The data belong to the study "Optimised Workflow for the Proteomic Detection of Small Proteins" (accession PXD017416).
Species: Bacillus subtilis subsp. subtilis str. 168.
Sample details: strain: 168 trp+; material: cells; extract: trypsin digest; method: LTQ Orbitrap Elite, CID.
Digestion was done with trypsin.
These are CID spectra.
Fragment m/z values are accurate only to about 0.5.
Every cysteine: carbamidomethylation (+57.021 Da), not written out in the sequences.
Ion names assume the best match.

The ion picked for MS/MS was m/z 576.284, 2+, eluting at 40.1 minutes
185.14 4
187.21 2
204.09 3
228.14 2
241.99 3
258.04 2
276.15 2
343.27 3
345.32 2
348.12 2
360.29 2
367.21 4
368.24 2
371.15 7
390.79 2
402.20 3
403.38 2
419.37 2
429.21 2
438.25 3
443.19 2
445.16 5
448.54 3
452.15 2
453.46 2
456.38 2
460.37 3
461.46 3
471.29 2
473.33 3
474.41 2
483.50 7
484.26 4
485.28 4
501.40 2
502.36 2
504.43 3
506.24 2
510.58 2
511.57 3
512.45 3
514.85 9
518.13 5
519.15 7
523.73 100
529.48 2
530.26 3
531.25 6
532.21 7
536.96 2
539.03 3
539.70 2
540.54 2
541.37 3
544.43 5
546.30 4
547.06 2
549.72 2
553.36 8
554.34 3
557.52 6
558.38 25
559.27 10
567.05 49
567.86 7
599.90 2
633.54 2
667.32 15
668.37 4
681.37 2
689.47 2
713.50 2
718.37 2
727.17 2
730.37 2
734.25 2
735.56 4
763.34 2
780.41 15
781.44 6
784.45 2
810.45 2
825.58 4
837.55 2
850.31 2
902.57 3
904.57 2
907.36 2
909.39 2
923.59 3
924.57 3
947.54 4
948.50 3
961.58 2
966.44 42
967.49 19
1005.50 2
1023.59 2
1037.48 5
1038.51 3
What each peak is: 204.09 y2 +GK; 367.21 y3 +Y; 438.25 y4 +A; 553.36 y5 +D; 667.32 y6 +N; 780.41 y7 +I; 909.39 y8 +E; 966.44 y9 +G; 1037.48 y10 +A; 185.14 b2 +IA; 371.15 b4 +GE; 947.54 b9; 343.27 a4; 567.05 prec-H2O 2+; 554.34 y5 isotope; 668.37 y6 isotope; 781.44 y7 isotope; 967.49 y9 isotope; 1038.51 y10 isotope
Peptide candidates:
  IAGEINDAYGK at M+1 - 90%
Modified residues: none
Elemental formula: C50H79N13O18
Calculated mass: 1149.5666 Da
Intensity explained: 36%
Bond coverage: 9 of 10